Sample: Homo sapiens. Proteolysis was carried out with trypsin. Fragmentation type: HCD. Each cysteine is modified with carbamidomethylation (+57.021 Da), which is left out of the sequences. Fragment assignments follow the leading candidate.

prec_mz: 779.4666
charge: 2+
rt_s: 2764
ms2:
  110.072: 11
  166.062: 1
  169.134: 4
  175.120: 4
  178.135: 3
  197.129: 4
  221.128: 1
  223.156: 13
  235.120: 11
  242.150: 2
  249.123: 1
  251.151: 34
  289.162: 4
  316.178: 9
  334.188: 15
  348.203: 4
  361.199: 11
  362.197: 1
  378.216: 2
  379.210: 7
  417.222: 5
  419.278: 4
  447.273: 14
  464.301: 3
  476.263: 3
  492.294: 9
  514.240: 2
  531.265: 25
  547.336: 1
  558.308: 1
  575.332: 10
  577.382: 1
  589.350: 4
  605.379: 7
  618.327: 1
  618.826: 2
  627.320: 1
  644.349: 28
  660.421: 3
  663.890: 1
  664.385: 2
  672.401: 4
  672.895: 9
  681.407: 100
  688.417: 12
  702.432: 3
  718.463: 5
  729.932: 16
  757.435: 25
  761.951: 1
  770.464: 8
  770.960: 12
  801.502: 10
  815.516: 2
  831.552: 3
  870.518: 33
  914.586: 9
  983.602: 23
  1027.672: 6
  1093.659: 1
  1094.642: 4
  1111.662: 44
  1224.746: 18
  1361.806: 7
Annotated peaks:
- 175.120: y1 +R
- 289.162: y2 +N
- 417.222: y3 +Q
- 531.265: y4 +N
- 644.349: y5 +L
- 757.435: y6 +I
- 870.518: y7 +L
- 983.602: y8 +I
- 1111.662: y9 +Q
- 1224.746: y10 +L
- 1361.806: y11 +H
- 681.407: y11++
- 729.932: y12++ +P
- 197.129: b2 +VP
- 334.188: b3 +H
- 447.273: b4 +L
- 575.332: b5 +Q
- 688.417: b6 +I
- 801.502: b7 +L
- 914.586: b8 +I
- 1027.672: b9 +L
- 514.240: y4-NH3
- 627.320: y5-NH3
- 1094.642: y9-NH3
- 672.895: y11-NH3++
- 316.178: b3-H2O
- 558.308: b5-NH3
- 169.134: a2
- 419.278: a4
- 547.336: a5
- 660.421: a6
- 770.464: precursor-H2O++
- 770.960: precursor-NH3++
- 223.156: int(HL-CO)
- 235.120: int(PH)
- 242.150: int(LQ)
- 251.151: int(HL)
- 348.203: int(PHL)
- 379.210: int(HLQ)
- 476.263: int(PHLQ)
- 492.294: int(HLQI)
- 589.350: int(PHLQI)
- 702.432: int(PHLQIL)
- 110.072: H immonium
Shortlist:
1. VPHLQILILNQNR (99%)
PTMs: none
Molecular formula: C70H120N22O18
Calculated mass: 1556.9151 Da
Error: +2.3 ppm
Matched intensity: 91%
Bonds covered: 12 of 12
Protein: Toll-like receptor 5 (TLR5, O60602)
Residues: 447-459
Neutral mass: 1556.919 Da
Order not fixed by the main ion series: none